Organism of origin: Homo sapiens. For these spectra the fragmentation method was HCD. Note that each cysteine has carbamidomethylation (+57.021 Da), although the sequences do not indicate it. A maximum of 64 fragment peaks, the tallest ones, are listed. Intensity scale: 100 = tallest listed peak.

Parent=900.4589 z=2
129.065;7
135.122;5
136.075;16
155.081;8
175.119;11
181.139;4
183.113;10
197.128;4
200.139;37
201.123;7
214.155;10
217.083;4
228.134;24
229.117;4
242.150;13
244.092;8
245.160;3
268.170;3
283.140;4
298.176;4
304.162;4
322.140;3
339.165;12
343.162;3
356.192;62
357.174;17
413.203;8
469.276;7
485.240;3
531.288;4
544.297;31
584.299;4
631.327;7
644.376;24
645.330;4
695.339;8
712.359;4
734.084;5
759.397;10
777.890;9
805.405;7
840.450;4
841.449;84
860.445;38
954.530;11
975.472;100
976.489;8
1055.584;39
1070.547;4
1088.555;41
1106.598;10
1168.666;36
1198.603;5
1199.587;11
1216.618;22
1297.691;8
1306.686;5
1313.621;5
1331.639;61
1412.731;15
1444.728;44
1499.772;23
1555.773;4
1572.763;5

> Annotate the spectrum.
175.119: y1; 200.139: a2; 201.123: ID-CO internal; 214.155: LQ-CO internal; 217.083: N(+0.98)T internal; 228.134: b2; 229.117: ID internal; 242.150: LQ internal; 244.092: DQ internal; 304.162: y2; 339.165: b3-NH3; 343.162: DLN internal; 356.192: b3; 357.174: QID internal; 469.276: b4; 531.288: y4; 584.299: b5; 644.376: y5; 695.339: b6-NH3; 712.359: b6; 759.397: y6; 777.890: y13-H2O++; 860.445: y7; 975.472: y8; 1070.547: y9-H2O; 1088.555: y9; 1198.603: y10-H2O; 1199.587: y10-NH3; 1216.618: y10; 1313.621: y11-H2O; 1331.639: y11; 1444.728: y12

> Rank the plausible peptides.
NLQIDQIN(+0.98)TDLNLER
Conf.: 99%

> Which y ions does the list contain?
y1, y2, y4, y5, y6, y7, y8, y9, y10, y11 and y12.

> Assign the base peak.
The peak at m/z 975.472 is the ion y8, which here means the last 8 residues (NTDLNLER), charge 1+.

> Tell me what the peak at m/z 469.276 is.
m/z 469.276: b4, the first 4 residues (NLQI), charge 1+.